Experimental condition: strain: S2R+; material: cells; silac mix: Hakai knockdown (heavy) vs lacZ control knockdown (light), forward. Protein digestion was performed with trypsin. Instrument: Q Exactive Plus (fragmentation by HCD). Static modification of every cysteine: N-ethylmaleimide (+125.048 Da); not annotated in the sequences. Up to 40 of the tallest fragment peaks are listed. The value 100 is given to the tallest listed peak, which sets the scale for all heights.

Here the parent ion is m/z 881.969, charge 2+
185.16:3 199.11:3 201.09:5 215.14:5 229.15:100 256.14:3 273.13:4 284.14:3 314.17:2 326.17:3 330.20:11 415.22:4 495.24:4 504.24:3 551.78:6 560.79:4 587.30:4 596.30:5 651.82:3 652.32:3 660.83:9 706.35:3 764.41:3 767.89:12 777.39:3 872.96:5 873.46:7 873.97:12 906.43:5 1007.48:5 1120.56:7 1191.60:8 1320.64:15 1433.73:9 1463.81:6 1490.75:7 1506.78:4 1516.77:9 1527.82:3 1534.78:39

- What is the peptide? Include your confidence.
  * FRDSSIAETLAELTPI (prob. 0.99)

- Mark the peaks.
  229.15 -> y2, 330.20 -> y3, 706.35 -> b6, 777.39 -> b7, 906.43 -> b8, 1007.48 -> b9, 504.24 -> b9^2, 1120.56 -> b10, 560.79 -> b10^2, 1191.60 -> b11, 596.30 -> b11^2, 1320.64 -> b12, 660.83 -> b12^2, 1433.73 -> b13, 1534.78 -> b14, 767.89 -> b14^2, 495.24 -> b9-H2O^2, 551.78 -> b10-H2O^2, 587.30 -> b11-H2O^2, 651.82 -> b12-H2O^2, 1516.77 -> b14-H2O, 1506.78 -> a14, 872.96 -> prec-H2O^2, 199.11 -> internal TP, 201.09 -> internal AE, 215.14 -> internal TL, 314.17 -> internal IAE, 415.22 -> internal IAET, 652.32 -> b12-H2O^2 isotope, 873.46 -> prec-H2O^2 isotope

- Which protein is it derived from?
  alkaline phosphatase (CG16771, A8E6R0), residues 581 to 596; number of other genes with the same peptide: 1.

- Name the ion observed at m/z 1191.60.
  That peak, m/z 1191.60, is b11: the first 11 residues (FRDSSIAETLA), charge 1+.